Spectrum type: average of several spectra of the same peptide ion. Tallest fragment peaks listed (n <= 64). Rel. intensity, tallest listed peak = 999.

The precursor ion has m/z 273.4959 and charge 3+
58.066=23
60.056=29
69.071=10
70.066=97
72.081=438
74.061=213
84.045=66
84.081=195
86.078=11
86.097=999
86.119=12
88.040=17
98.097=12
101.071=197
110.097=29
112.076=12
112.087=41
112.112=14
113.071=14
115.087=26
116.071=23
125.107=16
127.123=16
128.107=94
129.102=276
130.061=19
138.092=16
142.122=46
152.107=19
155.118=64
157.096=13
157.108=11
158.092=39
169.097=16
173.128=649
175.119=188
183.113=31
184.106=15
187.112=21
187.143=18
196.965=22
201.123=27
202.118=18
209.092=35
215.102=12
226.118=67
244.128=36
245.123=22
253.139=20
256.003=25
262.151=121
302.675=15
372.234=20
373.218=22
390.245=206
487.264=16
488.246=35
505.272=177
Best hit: LTVDKSR
Confidence: firm
Chemical formula: C34H63N11O12
Share of listed intensity explained: 73%
Cleavages seen: 5 of 6
Residues whose order the peaks leave open: L1-T2
Fragment assignments: 72.081 immonium V | 74.061 immonium T | 84.081 immonium K-NH3 | 86.097 immonium L/I | 88.040 immonium D | 112.087 immonium R-NH3 | 157.108 y1-H2O | 158.092 y1-NH3 | 169.097 y4^3 | 173.128 int(TV-CO) | 175.119 y1 | 183.113 int(TV-H2O) | 187.112 y3-NH3^2 | 187.143 a2 | 201.123 int(TV) | 202.118 y5^3 | 215.102 int(VD) | 244.128 int(DK) | 245.123 y2-NH3 | 253.139 y4^2 | 262.151 y2 | 302.675 y5^2 | 372.234 y3-H2O | 373.218 y3-NH3 | 390.245 y3 | 487.264 y4-H2O | 488.246 y4-NH3 | 505.272 y4

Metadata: Fragmentation mode: HCD.